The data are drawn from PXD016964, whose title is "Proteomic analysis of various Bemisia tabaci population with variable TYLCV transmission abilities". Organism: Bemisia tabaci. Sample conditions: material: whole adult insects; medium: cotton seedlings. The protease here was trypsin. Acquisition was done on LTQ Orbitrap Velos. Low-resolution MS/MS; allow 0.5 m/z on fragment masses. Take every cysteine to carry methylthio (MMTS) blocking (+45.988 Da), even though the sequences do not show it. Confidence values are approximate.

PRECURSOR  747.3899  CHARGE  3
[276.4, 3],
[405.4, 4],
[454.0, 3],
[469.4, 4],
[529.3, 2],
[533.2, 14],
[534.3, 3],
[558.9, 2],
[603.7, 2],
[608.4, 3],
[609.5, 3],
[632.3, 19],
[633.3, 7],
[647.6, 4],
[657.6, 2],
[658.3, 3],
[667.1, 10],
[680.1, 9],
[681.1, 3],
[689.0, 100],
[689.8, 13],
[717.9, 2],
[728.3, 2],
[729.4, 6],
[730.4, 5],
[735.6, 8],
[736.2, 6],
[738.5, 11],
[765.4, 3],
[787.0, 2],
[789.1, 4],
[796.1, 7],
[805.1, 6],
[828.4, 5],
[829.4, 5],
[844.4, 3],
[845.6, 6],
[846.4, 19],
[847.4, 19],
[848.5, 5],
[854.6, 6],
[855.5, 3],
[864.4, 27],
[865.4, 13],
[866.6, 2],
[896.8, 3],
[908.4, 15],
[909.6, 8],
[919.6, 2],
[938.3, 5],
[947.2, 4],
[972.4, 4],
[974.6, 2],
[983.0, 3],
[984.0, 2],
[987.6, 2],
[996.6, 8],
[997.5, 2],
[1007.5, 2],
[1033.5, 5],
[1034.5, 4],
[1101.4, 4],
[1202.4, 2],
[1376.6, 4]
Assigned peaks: 405.4 (y3) | 533.2 (y4) | 632.3 (y5) | 908.4 (y7) | 1007.5 (y8) | 1376.6 (y12) | 689.0 (y12++) | 738.5 (y13++) | 789.1 (y14++) | 947.2 (y17++) | 996.6 (y18++) | 765.4 (b7) | 864.4 (b8) | 667.1 (b13++) | 854.6 (b16++) | 983.0 (b18++) | 1033.5 (b19++) | 728.3 (y6-NH3) | 680.1 (y12-H2O++) | 847.4 (b8-NH3) | 846.4 (b8-H2O or y15++) | 534.3 (y4 iso1) | 633.3 (y5 iso1) | 848.5 (b8-NH3 iso1) | 865.4 (b8 iso1)
Candidate peptides:
1. TFVTTNTVPGSQVYLVQETR: 0.99
Mods: none; Precursor mass error: -0.3 ppm; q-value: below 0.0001; From protein: Myosin tail domain-containing protein (BEMITA_LOCUS10627, A0A9P0ADE7); Observed mass: 2239.148 Da; Residues the ladder does not order: T1-F2, T4-N6, P9-Q12, Y14-L15